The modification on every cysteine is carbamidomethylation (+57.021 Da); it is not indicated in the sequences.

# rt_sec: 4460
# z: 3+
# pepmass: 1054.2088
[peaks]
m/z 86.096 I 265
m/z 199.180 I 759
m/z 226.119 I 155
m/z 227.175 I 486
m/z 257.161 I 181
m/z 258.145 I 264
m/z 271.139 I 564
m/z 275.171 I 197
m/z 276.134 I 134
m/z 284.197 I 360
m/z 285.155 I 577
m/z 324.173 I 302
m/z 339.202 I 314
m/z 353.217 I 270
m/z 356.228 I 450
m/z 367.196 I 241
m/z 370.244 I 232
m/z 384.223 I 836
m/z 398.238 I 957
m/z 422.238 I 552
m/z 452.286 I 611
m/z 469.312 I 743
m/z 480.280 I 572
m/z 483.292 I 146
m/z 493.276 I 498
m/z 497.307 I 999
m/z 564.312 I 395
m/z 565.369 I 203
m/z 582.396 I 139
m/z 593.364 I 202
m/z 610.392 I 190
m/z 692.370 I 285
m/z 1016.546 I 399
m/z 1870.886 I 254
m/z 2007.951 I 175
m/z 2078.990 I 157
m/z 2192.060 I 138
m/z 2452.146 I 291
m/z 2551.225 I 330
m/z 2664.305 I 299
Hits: {"LLGNVLVCVLAHHFGHDFN[Deamidated]PQVQAAFQK": 0.15, "LLGNVLVCVLAHHFGHDFNPQVQAAFQK via the M+1 peak": 0.15}
Observed mass: 3159.605 Da
Explained peaks for the leading candidate:
- 86.096: immonium L/I
- 199.180: a2
- 226.119: internal PQ
- 227.175: b2
- 257.161: y2-H2O
- 258.145: y2-NH3
- 271.139: internal GNV
- 275.171: y2
- 276.134: internal FQ
- 284.197: b3
- 285.155: internal LGN
- 370.244: a4
- 384.223: internal LGNV
- 398.238: b4
- 422.238: y3
- 469.312: a5
- 480.280: b5-NH3
- 493.276: y4
- 497.307: b5
- 564.312: y5
- 582.396: a6
- 593.364: b6-NH3
- 610.392: b6
- 692.370: y6
- 1016.546: y9
- 2452.146: y21
- 2551.225: y22
- 2664.305: y23

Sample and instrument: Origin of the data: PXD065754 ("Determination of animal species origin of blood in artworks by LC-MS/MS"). The protein sample was treated with trypsin for digestion. Spectra from timsTOF HT.